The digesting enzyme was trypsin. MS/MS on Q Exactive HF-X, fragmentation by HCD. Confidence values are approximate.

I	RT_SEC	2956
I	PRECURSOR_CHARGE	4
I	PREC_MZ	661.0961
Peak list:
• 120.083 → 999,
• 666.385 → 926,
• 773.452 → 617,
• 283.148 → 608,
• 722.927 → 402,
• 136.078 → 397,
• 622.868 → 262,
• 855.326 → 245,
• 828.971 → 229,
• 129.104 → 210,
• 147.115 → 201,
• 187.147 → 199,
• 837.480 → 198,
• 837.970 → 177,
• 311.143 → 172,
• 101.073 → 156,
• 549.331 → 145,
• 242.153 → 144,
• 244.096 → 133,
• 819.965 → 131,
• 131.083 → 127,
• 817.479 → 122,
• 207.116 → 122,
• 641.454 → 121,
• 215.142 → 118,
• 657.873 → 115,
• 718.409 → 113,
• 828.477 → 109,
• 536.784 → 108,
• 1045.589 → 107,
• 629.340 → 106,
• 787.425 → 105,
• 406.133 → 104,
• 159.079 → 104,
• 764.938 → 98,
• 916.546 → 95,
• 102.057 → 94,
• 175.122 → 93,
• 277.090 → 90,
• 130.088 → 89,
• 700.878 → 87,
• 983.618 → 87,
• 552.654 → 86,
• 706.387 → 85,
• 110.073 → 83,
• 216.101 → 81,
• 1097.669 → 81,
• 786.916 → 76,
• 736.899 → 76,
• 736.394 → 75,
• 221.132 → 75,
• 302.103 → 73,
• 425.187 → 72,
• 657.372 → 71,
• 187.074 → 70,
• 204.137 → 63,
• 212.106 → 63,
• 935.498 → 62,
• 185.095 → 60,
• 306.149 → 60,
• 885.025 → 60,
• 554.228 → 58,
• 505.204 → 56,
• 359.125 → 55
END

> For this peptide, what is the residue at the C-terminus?
K (lysine).

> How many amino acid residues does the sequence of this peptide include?
Residues: 23.

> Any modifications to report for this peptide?
None.

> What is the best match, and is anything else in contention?
FYNEDGELQTLSFNGGLDRPLKK
Match probability: 0.99

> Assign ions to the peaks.
147.115 y1; 641.454 y5; 983.618 y9; 549.331 y10++; 622.868 y11++; 666.385 y12++; 722.927 y13++; 773.452 y14++; 837.480 y15++; 311.143 b2; 425.187 b3; 554.228 b4; 855.326 b7; 129.104 y1-H2O; 130.088 y1-NH3; 657.372 y12-H2O++; 657.873 y12-NH3++; 764.938 y14-NH3++; 828.477 y15-H2O++; 828.971 y15-NH3++; 885.025 y16-H2O++; 283.148 a2; 159.079 int(GE-CO); 187.074 int(GE); 187.147 int(TL-CO); 215.142 int(TL); 216.101 int(NE-CO); 242.153 int(LQ); 244.096 int(NE); 302.103 int(EDG); 359.125 int(NED); 101.073 imm Q; 102.057 imm E; 120.083 imm F; 136.078 imm Y
Likely also present: M(ox)EEVVSILEEK (2+, m/z 661.34): 277.090 b2; 406.133 b3; 505.204 b4; 718.409 y6; 817.479 y7; 916.546 y8; 1045.589 y9